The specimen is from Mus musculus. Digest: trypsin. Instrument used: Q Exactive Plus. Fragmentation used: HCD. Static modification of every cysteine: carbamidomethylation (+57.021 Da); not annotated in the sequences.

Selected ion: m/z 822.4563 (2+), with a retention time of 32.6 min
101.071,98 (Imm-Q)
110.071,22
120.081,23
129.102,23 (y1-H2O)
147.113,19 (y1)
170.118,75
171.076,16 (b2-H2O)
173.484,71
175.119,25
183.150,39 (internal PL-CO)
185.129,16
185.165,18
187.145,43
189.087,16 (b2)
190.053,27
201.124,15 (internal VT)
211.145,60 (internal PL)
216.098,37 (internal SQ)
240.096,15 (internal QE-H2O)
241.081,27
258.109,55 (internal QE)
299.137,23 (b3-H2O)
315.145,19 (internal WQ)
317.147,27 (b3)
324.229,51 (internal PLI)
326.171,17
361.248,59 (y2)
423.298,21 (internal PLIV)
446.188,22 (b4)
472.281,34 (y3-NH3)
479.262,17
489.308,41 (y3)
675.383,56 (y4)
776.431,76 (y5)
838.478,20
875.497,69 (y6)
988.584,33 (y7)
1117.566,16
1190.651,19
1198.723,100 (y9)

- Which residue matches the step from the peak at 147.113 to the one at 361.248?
  For a gap of 214.135, the match is lysine (K) with hydroxyisobutyrylation, with residue mass 214.132.

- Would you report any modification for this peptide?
  Yes, record hydroxyisobutyrylation on K12.

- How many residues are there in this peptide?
  Peptide length = 13 residues.

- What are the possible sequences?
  {"TSQEPLIVTWQK(hib)K": "90%"}